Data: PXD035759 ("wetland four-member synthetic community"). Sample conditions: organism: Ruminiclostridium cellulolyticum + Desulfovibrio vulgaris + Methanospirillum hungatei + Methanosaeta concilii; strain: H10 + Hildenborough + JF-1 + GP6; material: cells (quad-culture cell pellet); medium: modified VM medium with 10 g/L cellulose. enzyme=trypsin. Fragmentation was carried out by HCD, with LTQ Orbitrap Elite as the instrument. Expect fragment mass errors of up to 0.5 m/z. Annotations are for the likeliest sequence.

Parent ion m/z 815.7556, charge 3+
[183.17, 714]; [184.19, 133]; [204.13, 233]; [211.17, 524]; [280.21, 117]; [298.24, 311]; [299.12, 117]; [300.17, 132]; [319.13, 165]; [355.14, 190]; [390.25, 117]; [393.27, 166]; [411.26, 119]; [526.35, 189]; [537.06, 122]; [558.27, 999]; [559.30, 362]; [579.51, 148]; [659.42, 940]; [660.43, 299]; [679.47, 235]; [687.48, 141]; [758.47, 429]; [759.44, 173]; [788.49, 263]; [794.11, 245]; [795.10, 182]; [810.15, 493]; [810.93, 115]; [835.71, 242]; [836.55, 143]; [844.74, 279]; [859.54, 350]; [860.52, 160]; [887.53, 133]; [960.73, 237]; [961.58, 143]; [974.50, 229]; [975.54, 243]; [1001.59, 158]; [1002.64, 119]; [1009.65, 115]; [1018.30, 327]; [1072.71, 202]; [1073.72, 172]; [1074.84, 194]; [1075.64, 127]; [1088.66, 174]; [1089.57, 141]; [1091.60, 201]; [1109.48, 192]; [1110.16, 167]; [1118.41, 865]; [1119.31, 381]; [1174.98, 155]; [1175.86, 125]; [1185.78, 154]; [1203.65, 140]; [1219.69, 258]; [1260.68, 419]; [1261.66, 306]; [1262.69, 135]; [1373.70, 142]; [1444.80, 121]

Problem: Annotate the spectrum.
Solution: y2 at 204.13; y3 at 319.13; y4 at 390.25; y6 at 558.27; y7 at 659.42; y8 at 758.47; y9 at 859.54; y10 at 974.50; y11 at 1088.66; y12 at 1203.65; y13 at 1260.68; y14 at 1373.70; y14²⁺ at 687.48; y15 at 1444.80; y19²⁺ at 960.73; y20²⁺ at 1018.30; y21²⁺ at 1074.84; y22²⁺ at 1118.41; y23²⁺ at 1174.98; b2 at 211.17; b3 at 298.24; b4 at 411.26; b5 at 526.35; b9 at 1001.59; b10 at 1072.71; b10²⁺ at 537.06; b11 at 1185.78; b13²⁺ at 679.47; b15²⁺ at 794.11; b16²⁺ at 844.74; b3-H2O at 280.21; b4-H2O at 393.27; b16-H2O²⁺ at 835.71; a2 at 183.17; prec-H2O³⁺ at 810.15; y6 M+1 at 559.30; y7 M+1 at 660.43; y8 M+1 at 759.44; y9 M+1 at 860.52; b9 M+1 at 1002.64; b10 M+1 at 1073.72; y11 M+1 at 1089.57; y13 M+1 at 1261.66

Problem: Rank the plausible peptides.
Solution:
#1 PLSIDTKFVALGDNDTVTPAADGK [confident, 99%]

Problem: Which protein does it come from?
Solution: SLH domain-containing protein (Ccel_3398, B8I1Q1, Ruminiclostridium cellulolyticum), residues 699 to 722.

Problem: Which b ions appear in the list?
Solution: b2, b3, b4, b5, b9, b10, b11, b13, b15 and b16.

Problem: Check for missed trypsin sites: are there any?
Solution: 1, after K7.